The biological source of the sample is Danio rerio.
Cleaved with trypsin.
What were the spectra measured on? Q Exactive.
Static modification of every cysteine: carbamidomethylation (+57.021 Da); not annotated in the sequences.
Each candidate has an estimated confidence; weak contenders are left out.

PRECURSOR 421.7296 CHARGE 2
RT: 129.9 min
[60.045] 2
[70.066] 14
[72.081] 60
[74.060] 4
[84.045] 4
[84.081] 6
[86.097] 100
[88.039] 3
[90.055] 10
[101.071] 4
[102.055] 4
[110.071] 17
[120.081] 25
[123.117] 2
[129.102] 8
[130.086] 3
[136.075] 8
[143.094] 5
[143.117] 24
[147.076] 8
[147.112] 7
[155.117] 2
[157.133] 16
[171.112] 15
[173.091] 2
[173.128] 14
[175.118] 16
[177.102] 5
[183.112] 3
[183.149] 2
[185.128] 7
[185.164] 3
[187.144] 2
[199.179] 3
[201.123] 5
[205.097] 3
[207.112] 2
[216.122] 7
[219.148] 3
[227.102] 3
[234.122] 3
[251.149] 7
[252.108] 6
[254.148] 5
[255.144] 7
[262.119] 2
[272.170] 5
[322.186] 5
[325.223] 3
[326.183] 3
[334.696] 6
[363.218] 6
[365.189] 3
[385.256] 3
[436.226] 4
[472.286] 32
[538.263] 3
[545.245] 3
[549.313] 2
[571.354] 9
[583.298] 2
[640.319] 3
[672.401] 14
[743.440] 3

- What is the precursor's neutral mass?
  841.445 Da. Working: subtract the proton mass 1.00728 from the m/z, then multiply by 2.

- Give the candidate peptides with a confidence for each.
  LALHNFGA (confidence 0.99)

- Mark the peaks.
  86.097 [immonium L/I], 120.081 [immonium F], 110.071 [immonium H], 157.133 [a(2)], 90.055 [y(1)], 147.076 [y(2)], 185.128 [b(2)], 322.186 [internal-ALH], 436.226 [internal-ALHN], 365.189 [y(7)(2+)], 545.245 [y(5)], 549.313 [b(5)]
Likely also present: VATVSLPR, charge 2, m/z 421.76; its peaks: 171.112 [b(2)], 175.118 [y(1)], 272.170 [y(2)], 385.256 [y(3)], 472.286 [y(4)], 571.354 [y(5)], 672.401 [y(6)], 743.440 [y(7)]